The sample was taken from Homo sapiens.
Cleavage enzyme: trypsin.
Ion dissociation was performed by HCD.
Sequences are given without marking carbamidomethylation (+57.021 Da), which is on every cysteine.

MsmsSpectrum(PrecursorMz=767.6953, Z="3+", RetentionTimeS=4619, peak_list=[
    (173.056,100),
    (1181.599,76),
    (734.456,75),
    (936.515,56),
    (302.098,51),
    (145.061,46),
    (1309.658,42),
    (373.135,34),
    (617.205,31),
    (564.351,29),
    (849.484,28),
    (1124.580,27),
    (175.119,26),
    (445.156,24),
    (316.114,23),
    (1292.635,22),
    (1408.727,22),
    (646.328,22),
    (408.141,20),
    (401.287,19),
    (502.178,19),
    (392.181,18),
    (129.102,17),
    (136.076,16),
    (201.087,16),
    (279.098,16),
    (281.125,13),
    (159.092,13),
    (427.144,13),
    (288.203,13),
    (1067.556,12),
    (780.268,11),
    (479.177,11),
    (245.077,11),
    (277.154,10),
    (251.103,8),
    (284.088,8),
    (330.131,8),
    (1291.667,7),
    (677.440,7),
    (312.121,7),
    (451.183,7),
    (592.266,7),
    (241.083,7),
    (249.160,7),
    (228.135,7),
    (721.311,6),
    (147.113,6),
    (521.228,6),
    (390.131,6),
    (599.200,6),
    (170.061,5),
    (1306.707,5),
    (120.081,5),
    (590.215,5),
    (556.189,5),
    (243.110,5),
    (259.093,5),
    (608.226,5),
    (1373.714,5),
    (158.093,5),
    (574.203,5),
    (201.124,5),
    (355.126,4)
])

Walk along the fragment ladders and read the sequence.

Taking the precursor at m/z 767.6953 with its charge of 3+, we get a neutral mass of 2300.064 Da.

Take water plus a proton (19.018) as the start and read the y series from the C-terminus:
y1 175.119: +156.101 = R
y2 288.203: +113.084 = L/I
y3 401.287: +113.084 = L/I
y4 564.351: +163.064 = Y
y5 677.440: +113.089 = L/I
y6 734.456: +57.016 = G
y7 849.484: +115.028 = D
y8 936.515: +87.031 = S
y9 1067.556: +131.041 = M
y10 1124.580: +57.024 = G
y11 1181.599: +57.019 = G
y12 1309.658: +128.059 = Q
y13 1408.727: +99.069 = V
Gap from the last y ion to MH+: 892.34 = an unread stretch

With a proton (1.007) as the starting point, the b ladder from the N-terminus reads:
b 173.056: +172.049 = possibly D + G
b 302.098: +129.042 = E
b 373.135: +71.037 = A
b 502.178: +129.043 = E
b 617.205: +115.027 = D
b 780.268: +163.063 = Y

b 780.268 plus y 1408.727 differs from the neutral mass plus two protons by 113.08 = L/I

These singly charged ions give only part of the sequence: [172.049]EAEDYLVQGGMSDGLYLLR. L is written for L/I.

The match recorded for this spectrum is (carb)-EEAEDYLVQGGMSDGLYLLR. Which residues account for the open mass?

172.049 = (carb)-E (calculated 172.048)
Whole peptide: calculated 2300.063 Da, measured 2300.064.

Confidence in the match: confident, 99%
Marked peaks: 136.076 (Imm-Y) | 145.061 (a1) | 158.093 (y1-17) | 173.056 (b1) | 175.119 (y1) | 201.087 (internal EA) | 228.135 (internal VQ) | 243.110 (internal QGG) | 245.077 (internal ED) | 249.160 (internal YL-28) | 251.103 (internal DY-28) | 277.154 (internal YL) | 279.098 (internal DY) | 284.088 (b2-18) | 288.203 (y2) | 302.098 (b2) | 312.121 (internal EAE-18) | 316.114 (internal AED) | 330.131 (internal EAE) | 355.126 (b3-18) | 373.135 (b3) | 390.131 (internal EDY-18) | 392.181 (internal DYL) | 401.287 (y3) | 408.141 (internal EDY) | 445.156 (internal EAED) | 479.177 (internal AEDY) | 502.178 (b4) | 521.228 (internal EDYL) | 564.351 (y4) | 599.200 (b5-18) | 617.205 (b5) | 646.328 (y12-18(2+)) | 677.440 (y5) | 734.456 (y6) | 780.268 (b6) | 849.484 (y7) | 936.515 (y8) | 1067.556 (y9) | 1124.580 (y10) | 1181.599 (y11) | 1292.635 (y12-17) | 1309.658 (y12) | 1408.727 (y13)